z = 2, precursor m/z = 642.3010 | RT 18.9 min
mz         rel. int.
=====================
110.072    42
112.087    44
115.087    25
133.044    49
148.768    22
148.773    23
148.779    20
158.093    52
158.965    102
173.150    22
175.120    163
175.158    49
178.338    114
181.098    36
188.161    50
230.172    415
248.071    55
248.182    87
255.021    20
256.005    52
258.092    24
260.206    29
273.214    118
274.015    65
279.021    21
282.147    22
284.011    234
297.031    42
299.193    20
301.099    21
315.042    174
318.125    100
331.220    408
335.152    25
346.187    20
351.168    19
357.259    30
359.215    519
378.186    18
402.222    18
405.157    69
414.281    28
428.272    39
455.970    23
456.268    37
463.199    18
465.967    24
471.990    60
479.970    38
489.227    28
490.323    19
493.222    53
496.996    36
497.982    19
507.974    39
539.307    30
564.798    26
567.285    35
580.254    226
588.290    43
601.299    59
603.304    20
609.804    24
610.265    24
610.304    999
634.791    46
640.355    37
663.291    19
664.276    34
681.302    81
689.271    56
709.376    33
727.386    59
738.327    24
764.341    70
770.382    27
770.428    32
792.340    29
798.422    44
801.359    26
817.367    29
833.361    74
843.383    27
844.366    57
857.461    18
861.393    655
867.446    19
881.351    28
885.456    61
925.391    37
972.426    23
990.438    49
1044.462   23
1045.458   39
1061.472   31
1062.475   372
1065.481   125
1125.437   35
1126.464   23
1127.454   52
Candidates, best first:
#1 [+229.1629]-EPM[+15.9949]TSASC[+57.0215]R 99%
Modifications: a TMT 6/10/11-plex tag on the N-terminus, oxidation on M3 and carbamidomethylation on C8
Chemical formula: C47[13C]4H87N14[15N]O19S2
Cleavages seen: 7 of 8
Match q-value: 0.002
Measured neutral mass: 1282.587 Da
Order not fixed by the main ion series: A6-S7
Explained peaks: precursor-CH4SO++ 610.304; y8-CH4SO 861.393; b1 359.215; intact tag 230.172; a1 331.220; y5 580.254; y1 175.120; y2-NH3 318.125; y6 681.302; y7-CH4SO 764.341; y3-NH3 405.157; b7-CH4SO 885.456; b5-CH4SO 727.386; y4 493.222; y1-NH3 158.093; C(cam) immonium 133.044; b6-CH4SO 798.422; R-NH3 immonium 112.087; a2 428.272; y8 925.391; b4-CH4SO 640.355; b2 456.268; y6-NH3 664.276; b3-CH4SO 539.307; y2 335.152; b3 603.304; y6-H2O 663.291; y8++ 463.199

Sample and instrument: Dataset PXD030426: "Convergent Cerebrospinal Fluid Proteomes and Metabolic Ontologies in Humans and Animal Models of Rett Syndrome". Species listed for the study: Homo sapiens and Rattus norvegicus. Protease for the digest: trypsin. Spectra from Orbitrap Fusion Lumos, fragmentation method HCD.